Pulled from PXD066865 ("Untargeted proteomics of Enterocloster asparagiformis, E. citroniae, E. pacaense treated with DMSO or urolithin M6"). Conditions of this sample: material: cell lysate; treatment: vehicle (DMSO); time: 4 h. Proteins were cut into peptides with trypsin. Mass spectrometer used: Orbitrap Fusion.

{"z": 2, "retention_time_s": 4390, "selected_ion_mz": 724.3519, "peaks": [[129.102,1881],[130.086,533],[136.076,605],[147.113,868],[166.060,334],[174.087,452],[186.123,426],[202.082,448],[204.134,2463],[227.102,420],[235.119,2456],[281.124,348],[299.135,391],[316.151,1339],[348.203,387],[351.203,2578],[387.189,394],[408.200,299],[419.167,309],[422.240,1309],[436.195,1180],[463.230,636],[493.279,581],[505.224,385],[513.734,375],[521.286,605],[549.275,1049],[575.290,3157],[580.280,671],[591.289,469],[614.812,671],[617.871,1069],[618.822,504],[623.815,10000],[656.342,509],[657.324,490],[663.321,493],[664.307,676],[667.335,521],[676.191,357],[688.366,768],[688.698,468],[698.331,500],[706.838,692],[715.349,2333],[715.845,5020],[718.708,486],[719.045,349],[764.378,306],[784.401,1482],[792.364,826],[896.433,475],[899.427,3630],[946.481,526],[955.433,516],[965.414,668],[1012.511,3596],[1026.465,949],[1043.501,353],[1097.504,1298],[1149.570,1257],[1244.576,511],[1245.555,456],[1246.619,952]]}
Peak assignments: 129.102 [y1-18], 130.086 [y1-17], 136.076 [imm Y], 147.113 [y1], 174.087 [a2], 186.123 [y2-18], 202.082 [b2], 204.134 [y2], 235.119 [internal PH], 281.124 [b3-18], 299.135 [b3], 348.203 [internal PHL], 351.203 [y3], 408.200 [a4], 419.167 [b4-17], 422.240 [y4], 436.195 [b4], 463.230 [internal PHLD], 493.279 [y5], 505.224 [b10-17^2+], 513.734 [b10^2+], 521.286 [a5], 549.275 [b5], 575.290 [y11^2+], 591.289 [internal PHLDGA], 614.812 [y12-18^2+], 623.815 [y12^2+], 656.342 [y6], 664.307 [b6], 667.335 [y13^2+], 715.349 [parent-18^2+], 715.845 [parent-17^2+], 784.401 [y8], 792.364 [b8], 899.427 [y9], 955.433 [b9], 1012.511 [y10], 1026.465 [b10], 1097.504 [b11], 1149.570 [y11], 1244.576 [b12], 1246.619 [y12]
Peptide: NSPHLDGAYAAFGK (confidence 99%)
Modifications: none; Explained intensity: 83%; Protein: Peptidyl-prolyl cis-trans isomerase (CLOSTASPAR_05543, C0D8E5); Order taken from the database: G7-A8